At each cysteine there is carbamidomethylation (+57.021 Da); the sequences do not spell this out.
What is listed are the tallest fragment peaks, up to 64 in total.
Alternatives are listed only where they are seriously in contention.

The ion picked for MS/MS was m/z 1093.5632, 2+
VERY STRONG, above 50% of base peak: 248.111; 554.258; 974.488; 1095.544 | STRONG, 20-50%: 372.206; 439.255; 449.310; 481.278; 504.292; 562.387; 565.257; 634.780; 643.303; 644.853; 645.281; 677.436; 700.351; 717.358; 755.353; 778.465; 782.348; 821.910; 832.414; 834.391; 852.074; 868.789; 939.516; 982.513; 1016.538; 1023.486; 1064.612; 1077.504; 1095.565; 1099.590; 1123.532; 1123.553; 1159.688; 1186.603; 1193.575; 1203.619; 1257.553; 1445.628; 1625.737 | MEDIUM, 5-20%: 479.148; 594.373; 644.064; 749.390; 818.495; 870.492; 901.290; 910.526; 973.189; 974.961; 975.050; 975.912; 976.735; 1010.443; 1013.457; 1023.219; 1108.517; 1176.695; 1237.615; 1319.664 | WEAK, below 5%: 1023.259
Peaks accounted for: y4 at 554.26, y7 at 782.35, y9 at 1010.44, y10 at 1123.53, y14++ at 755.35, y18++ at 974.49, b4 at 449.31, b5 at 562.39, b6 at 677.44, b7 at 778.47, b11 at 1176.70, int PLLD at 439.26
Assignment: [Delta:H(2)C(2)]-LVPLLDTGDIIIDGGNSEYR, about even
Observed mass: 2185.112 Da

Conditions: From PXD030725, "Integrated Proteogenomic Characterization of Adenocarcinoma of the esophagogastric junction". The origin of the sample is Homo sapiens. Sample details: material: esophagogastric junction tissue. Peptides were produced with trypsin as the protease. Instrument used: autoflex.